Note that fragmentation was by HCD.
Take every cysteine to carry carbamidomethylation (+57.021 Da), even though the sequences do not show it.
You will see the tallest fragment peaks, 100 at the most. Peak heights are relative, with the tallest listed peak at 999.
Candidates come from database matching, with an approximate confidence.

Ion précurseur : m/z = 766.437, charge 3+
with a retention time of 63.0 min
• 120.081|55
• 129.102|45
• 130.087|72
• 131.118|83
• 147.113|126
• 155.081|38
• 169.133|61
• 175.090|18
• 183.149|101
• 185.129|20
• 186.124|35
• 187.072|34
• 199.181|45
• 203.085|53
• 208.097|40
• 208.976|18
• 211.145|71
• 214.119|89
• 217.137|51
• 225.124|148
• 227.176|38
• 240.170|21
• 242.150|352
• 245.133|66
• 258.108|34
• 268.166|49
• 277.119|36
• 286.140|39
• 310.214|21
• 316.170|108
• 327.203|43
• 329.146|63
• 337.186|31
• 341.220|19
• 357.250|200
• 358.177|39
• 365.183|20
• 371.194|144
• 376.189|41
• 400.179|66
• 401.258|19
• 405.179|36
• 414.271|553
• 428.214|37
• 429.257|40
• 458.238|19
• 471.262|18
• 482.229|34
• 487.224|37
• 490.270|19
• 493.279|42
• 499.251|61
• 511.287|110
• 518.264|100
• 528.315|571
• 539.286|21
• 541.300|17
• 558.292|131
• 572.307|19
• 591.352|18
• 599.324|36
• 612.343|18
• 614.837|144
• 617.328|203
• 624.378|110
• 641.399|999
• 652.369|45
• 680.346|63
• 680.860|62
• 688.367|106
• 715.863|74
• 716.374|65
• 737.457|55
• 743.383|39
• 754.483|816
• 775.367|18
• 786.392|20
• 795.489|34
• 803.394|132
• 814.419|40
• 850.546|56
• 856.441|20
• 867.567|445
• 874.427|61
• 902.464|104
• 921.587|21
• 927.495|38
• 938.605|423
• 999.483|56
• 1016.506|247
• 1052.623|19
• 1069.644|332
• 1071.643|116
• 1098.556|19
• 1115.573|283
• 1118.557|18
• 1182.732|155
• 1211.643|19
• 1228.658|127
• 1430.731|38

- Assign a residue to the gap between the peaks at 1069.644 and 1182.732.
  The peaks are 113.088 apart, matching leucine or isoleucine (L/I) with residue mass 113.084.

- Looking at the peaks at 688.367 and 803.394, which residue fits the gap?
  gap=115.027; residue=aspartate (D); residue mass=115.027

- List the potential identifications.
  LQEFVADVNVLMALIINGPIK (99%)

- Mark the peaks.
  [(147.113, "y1 +K"), (357.250, "y3 +PI"), (414.271, "y4 +G"), (528.315, "y5 +N"), (641.399, "y6 +I"), (754.483, "y7 +I"), (867.567, "y8 +L"), (938.605, "y9 +A"), (1069.644, "y10 +M"), (1182.732, "y11 +L"), (242.150, "b2 +LQ"), (371.194, "b3 +E"), (518.264, "b4 +F"), (617.328, "b5 +V"), (688.367, "b6 +A"), (803.394, "b7 +D"), (902.464, "b8 +V"), (1016.506, "b9 +N"), (1115.573, "b10 +V"), (1228.658, "b11 +L"), (1430.731, "b13 +MA"), (129.102, "y1-H2O"), (130.087, "y1-NH3"), (511.287, "y5-NH3"), (624.378, "y6-NH3"), (737.457, "y7-NH3"), (850.546, "y8-NH3"), (1052.623, "y10-NH3"), (225.124, "b2-NH3"), (599.324, "b5-H2O"), (999.483, "b9-NH3"), (1098.556, "b10-NH3"), (1211.643, "b11-NH3"), (490.270, "a4"), (155.081, "int(GP)"), (175.090, "int(MA-CO)"), (183.149, "int(PI-CO)"), (185.129, "int(AL)"), (186.124, "int(VN-CO)"), (187.072, "int(AD)"), (199.181, "int(LI-CO)"), (203.085, "int(MA)"), (211.145, "int(PI)"), (214.119, "int(VN)"), (217.137, "int(LM-CO)"), (227.176, "int(LI)"), (245.133, "int(LM)"), (258.108, "int(QE)"), (268.166, "int(GPI)"), (277.119, "int(EF)"), (286.140, "int(VAD)"), (316.170, "int(LMA)"), (327.203, "int(NVL)"), (329.146, "int(DVN)"), (341.220, "int(IIN)"), (358.177, "int(EFV-H2O)"), (376.189, "int(EFV)"), (405.179, "int(QEF)"), (428.214, "int(DVNV)"), (429.257, "int(LMAL)"), (120.081, "immonium F")]

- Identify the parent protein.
  AMP deaminase 2 (AMPD2, Q01433), residues 298 to 318.